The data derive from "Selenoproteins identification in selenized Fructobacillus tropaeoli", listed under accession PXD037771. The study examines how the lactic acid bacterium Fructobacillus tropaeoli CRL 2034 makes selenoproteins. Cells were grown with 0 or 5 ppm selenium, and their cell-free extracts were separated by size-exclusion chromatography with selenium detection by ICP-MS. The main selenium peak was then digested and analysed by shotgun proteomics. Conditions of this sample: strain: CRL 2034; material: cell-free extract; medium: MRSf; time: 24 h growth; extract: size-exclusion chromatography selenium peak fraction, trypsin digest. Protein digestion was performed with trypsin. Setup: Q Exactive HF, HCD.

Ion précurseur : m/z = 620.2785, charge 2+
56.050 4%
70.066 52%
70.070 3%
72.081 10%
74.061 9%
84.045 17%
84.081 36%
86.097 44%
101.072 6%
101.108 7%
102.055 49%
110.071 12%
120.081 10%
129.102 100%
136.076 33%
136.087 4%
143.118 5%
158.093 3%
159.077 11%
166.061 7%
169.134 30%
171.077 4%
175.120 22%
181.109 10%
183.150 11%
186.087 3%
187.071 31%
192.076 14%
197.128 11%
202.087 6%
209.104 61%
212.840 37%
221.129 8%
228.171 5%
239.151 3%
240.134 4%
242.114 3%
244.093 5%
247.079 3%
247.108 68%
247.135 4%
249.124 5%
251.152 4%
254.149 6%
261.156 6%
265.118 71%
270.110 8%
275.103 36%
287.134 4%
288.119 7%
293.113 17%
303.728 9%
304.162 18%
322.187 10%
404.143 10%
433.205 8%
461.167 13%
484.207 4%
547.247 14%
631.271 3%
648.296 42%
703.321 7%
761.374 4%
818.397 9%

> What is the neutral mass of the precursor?
Evaluating 2 × (m/z − 1.00728) gives 1238.542 Da.

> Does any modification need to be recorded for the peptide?
No, nothing to report.

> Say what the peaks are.
y1: 175.12
y2: 304.16
y3: 433.21
y4: 547.25
y5: 648.30
y6: 761.37
y7: 818.40
b2: 293.11
y1-NH3: 158.09
y2-NH3: 287.13
y5-NH3: 631.27
b2-H2O: 275.10
b3-H2O: 404.14
b4-H2O: 461.17
a1: 102.06
a2: 265.12
Imm-T: 74.06
Imm-E-H2O: 84.05
Imm-L/I: 86.10
Imm-Y: 136.08

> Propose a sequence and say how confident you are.
#1 EYEGLTNEER, probability 0.99